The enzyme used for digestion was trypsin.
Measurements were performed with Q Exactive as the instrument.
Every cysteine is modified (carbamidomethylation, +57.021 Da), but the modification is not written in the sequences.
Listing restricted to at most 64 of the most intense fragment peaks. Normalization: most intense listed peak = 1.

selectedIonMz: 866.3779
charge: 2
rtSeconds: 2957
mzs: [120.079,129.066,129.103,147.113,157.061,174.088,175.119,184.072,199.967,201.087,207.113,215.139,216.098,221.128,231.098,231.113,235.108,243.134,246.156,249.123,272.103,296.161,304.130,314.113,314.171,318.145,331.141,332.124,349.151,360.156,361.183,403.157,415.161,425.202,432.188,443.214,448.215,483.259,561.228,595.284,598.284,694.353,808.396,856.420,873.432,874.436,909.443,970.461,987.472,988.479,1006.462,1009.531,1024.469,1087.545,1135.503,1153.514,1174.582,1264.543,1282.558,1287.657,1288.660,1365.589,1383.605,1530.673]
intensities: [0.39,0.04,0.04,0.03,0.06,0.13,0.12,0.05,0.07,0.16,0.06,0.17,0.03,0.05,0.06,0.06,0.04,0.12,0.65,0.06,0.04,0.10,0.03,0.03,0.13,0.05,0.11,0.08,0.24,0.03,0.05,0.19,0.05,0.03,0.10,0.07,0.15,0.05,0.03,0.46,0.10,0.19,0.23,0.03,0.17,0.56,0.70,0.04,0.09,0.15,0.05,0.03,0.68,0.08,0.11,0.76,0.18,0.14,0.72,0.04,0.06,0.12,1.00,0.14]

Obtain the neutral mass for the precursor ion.
Result 1730.741 Da; calc: (m/z − 1.00728) × 2.

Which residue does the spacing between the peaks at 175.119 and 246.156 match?
That is a gap of 71.037, so it matches alanine (A) (residue mass 71.037).

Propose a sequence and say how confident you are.
NSFTEEDTNVFSDAR
Confidence: 99%
Could also be: none

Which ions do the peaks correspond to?
1383.605  y12
1153.514  y10
1282.558  y11
909.443  y8
1024.469  y9
246.156  y2
595.284  y5
120.079  imm. F
349.151  b3
808.396  y7
694.353  y6
448.215  y4
1264.543  y11-H2O
1530.673  y13
174.088  a2
175.119  y1
1365.589  y12-H2O
331.141  b3-H2O
1135.503  y10-H2O
432.188  b4-H2O
332.124  b3-NH3
231.113  int(FT-H2O)
231.098  int(TE)
249.123  int(FT)
207.113  int(SF-CO)
361.183  y3
221.128  int(FT-CO)
1006.462  y9-H2O
184.072  b2-H2O
235.108  int(SF)
561.228  b5-H2O
216.098  int(TN)
Apparently also in the isolation window: EIAELSVNPGSQLDEK (2+, m/z 864.94): y1 147.113, b2 243.134, b3 314.171, b4 443.214, y8 873.432, y9 987.472